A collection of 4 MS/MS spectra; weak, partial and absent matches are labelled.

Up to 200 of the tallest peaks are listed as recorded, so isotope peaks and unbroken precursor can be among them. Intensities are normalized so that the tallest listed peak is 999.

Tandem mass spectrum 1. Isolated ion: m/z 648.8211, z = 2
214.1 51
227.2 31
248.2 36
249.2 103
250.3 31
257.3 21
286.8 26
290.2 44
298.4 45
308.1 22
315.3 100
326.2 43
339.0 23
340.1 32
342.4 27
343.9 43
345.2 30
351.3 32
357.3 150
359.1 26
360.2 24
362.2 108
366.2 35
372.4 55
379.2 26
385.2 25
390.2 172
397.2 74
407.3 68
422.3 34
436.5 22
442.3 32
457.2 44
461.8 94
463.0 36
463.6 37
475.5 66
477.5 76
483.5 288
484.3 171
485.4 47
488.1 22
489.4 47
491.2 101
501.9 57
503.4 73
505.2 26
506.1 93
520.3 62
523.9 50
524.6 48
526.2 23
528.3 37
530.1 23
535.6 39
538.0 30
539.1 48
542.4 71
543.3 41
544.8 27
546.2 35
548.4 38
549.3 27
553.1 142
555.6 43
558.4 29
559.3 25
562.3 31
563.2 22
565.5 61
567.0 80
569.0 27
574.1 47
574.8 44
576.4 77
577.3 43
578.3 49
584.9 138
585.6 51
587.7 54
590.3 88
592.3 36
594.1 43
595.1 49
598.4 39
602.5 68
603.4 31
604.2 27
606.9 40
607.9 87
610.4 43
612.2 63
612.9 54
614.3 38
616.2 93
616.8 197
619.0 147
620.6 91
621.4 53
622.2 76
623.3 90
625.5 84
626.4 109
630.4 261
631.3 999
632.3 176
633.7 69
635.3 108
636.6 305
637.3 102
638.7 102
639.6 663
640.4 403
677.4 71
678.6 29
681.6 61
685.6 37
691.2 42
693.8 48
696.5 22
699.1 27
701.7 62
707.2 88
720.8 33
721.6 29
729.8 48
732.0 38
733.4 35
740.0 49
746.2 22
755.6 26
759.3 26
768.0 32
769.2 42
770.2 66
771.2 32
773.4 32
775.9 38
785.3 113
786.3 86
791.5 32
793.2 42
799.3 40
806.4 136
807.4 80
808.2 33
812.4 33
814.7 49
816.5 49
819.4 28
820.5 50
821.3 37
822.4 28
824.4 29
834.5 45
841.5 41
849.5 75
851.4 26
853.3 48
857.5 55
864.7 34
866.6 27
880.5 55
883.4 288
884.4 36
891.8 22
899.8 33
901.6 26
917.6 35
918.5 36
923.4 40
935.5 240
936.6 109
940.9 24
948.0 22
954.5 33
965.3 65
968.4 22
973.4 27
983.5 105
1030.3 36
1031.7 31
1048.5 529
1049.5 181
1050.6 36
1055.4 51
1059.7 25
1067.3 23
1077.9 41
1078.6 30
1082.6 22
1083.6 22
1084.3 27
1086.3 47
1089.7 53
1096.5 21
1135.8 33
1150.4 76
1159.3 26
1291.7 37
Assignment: TM(ox)LEETLTNTK [99%]
Fragment matches: 248.2 [y2] | 249.2 [b2] | 362.2 [b3 or y3] | 491.2 [b4] | 576.4 [y5] | 639.6 [precursor-H2O++] | 677.4 [y6] | 678.6 [y6 M+1] | 806.4 [y7] | 807.4 [y7 M+1] | 935.5 [y8 or b8] | 1048.5 [y9] | 1150.4 [b10]

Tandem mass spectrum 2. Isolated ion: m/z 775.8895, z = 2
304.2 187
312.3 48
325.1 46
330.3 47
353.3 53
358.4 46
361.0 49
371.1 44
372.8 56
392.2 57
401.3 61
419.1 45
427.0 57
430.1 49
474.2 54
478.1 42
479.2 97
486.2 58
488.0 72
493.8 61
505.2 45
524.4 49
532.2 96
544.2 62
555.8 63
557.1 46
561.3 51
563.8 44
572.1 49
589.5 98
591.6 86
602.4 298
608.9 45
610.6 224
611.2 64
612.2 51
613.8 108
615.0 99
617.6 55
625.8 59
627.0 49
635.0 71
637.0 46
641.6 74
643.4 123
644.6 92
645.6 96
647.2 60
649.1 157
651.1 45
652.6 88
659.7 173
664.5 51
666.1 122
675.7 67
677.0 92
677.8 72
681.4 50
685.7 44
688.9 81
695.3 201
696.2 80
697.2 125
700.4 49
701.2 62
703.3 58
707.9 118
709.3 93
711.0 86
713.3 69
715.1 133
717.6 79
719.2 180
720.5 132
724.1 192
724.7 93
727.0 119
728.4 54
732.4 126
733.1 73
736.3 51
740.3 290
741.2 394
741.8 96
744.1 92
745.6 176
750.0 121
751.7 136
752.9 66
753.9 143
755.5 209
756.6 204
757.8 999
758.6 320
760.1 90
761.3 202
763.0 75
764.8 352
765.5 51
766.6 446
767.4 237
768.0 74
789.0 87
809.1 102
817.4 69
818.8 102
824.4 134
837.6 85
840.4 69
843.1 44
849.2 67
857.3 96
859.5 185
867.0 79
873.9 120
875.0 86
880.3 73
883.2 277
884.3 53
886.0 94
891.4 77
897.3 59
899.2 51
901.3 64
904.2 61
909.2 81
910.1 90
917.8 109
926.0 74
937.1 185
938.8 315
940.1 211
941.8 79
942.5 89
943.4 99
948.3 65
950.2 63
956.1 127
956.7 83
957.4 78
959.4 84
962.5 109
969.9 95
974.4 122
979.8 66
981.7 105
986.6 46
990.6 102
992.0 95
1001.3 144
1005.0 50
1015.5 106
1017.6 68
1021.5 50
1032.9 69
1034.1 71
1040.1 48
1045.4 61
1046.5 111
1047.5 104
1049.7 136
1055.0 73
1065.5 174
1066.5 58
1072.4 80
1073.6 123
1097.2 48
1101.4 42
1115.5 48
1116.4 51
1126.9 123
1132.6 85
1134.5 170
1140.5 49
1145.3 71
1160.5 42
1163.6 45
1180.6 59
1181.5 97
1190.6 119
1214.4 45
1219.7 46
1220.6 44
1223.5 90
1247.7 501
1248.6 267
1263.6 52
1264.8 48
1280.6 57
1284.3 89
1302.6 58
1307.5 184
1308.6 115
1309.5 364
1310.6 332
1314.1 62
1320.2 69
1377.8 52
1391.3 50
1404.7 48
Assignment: LKEDQLEYLDER [99%]
Fragment matches: 304.2 [y2] | 353.3 [b3-H2O] | 419.1 [y3] | 532.2 [y4] | 695.3 [y5] | 696.2 [y5 M+1] | 766.6 [precursor-H2O++] | 824.4 [y6] | 1065.5 [y8] | 1066.5 [y8 M+1] | 1132.6 [b9] | 1163.6 [y9-NH3] | 1180.6 [y9] | 1247.7 [b10] | 1248.6 [b10 M+1] | 1309.5 [y10] | 1310.6 [y10 M+1]

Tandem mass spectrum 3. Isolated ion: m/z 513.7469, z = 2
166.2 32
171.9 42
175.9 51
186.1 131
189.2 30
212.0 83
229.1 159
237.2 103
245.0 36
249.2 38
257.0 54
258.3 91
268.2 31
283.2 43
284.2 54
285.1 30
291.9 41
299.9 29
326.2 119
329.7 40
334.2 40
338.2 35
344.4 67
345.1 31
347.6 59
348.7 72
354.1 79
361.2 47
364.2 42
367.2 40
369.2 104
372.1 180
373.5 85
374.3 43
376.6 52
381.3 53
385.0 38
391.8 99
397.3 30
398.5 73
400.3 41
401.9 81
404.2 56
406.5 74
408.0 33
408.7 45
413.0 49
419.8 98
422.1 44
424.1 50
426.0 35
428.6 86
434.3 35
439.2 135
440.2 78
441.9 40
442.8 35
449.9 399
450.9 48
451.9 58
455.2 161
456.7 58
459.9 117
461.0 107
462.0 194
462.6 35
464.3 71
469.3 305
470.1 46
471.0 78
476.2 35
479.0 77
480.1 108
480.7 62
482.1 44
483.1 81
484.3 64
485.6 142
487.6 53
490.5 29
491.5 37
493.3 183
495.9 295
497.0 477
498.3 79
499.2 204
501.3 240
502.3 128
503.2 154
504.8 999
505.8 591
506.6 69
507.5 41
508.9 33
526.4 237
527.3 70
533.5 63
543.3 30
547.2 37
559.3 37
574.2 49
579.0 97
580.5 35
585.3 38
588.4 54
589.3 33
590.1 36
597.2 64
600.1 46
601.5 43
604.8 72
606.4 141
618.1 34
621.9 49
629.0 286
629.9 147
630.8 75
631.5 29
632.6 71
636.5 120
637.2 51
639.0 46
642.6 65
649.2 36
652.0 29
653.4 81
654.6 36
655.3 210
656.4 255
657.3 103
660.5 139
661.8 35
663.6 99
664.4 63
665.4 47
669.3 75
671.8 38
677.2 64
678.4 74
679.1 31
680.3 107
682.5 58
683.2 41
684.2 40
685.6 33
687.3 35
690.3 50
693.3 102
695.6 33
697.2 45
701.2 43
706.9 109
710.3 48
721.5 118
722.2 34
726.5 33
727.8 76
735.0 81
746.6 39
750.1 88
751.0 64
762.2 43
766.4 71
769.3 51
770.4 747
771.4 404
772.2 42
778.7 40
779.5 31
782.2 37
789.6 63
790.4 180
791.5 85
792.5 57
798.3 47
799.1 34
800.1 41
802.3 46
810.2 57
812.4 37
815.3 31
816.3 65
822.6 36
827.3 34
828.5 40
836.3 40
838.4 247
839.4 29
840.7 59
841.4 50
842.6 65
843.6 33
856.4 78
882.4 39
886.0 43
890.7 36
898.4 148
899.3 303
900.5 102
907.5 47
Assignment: GAGADESLHVA [99%]
Fragment matches: 186.1 [b3] | 189.2 [y2] | 229.1 [a4] | 326.2 [y3] | 372.1 [b5] | 439.2 [y4] | 449.9 [y9++] | 469.3 [b10++] | 483.1 [b6-H2O] | 501.3 [b6] | 504.8 [precursor-H2O++] | 526.4 [y5] | 527.3 [y5 M+1] | 655.3 [y6] | 770.4 [y7] | 771.4 [y7 M+1] | 838.4 [b9] | 839.4 [b9 M+1] | 841.4 [y8] | 898.4 [y9]

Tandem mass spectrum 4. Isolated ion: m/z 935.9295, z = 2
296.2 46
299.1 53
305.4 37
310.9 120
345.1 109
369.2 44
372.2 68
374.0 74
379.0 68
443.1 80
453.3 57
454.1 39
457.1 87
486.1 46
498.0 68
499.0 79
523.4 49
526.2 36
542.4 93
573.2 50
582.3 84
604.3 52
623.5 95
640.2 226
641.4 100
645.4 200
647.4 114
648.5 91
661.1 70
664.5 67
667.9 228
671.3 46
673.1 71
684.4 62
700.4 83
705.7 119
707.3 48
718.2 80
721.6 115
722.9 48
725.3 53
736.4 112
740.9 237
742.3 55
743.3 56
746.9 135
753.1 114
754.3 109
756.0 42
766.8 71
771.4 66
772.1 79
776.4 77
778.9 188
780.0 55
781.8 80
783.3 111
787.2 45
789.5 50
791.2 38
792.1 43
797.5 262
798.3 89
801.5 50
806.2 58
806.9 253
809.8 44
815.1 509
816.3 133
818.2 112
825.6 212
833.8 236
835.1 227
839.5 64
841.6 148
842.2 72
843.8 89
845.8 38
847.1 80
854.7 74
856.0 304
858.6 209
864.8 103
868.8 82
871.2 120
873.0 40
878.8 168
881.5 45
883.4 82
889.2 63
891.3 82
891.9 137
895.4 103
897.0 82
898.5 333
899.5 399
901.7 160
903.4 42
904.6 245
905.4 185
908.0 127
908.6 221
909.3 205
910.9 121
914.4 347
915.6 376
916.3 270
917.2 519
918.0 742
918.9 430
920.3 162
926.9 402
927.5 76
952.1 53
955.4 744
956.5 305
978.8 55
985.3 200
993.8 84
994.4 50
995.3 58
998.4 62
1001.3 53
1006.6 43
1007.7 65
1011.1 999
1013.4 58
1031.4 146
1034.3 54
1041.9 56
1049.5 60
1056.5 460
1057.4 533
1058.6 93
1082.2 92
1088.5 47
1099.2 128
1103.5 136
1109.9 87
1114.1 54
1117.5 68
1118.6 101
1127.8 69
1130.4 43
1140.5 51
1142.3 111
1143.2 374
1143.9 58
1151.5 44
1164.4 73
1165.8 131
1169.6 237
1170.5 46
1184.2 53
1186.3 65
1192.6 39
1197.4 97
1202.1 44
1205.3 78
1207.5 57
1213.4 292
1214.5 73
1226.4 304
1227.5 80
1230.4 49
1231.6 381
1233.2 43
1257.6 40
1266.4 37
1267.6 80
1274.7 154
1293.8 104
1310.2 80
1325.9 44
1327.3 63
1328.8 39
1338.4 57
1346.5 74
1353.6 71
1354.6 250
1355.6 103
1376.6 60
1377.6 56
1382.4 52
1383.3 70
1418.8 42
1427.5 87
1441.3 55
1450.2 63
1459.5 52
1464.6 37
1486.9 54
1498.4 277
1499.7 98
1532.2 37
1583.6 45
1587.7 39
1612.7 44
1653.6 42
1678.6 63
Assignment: DSGIGSQGITN(deam)SINM(ox)MTK [80%]; or DSGIGSQGITN(deam)SINMM(ox)TK [15%]
Fragment matches, assuming the first: 345.1 [a4] | 379.0 [y3] | 526.2 [y4] | 640.2 [y5] | 641.4 [y5 M+1] | 645.4 [b7] | 753.1 [y6] | 815.1 [b9] | 816.3 [b9 M+1] | 898.5 [b10-H2O] | 916.3 [b10] | 926.9 [precursor-H2O++] | 955.4 [y8] | 956.5 [y8 M+1] | 1013.4 [b11-H2O] | 1031.4 [b11] | 1056.5 [y9] | 1118.6 [b12] | 1151.5 [y10-H2O] | 1169.6 [y10] | 1170.5 [y10 M+1] | 1213.4 [b13-H2O] | 1226.4 [y11] | 1227.5 [y11 M+1] | 1231.6 [b13] | 1354.6 [y12] | 1355.6 [y12 M+1]

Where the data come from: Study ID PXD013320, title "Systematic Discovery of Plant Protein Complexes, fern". The sample was obtained from Ceratopteris richardii. The sample was digested using trypsin. Acquisition was done on Orbitrap Fusion. Expect fragment mass errors of up to 0.5 m/z.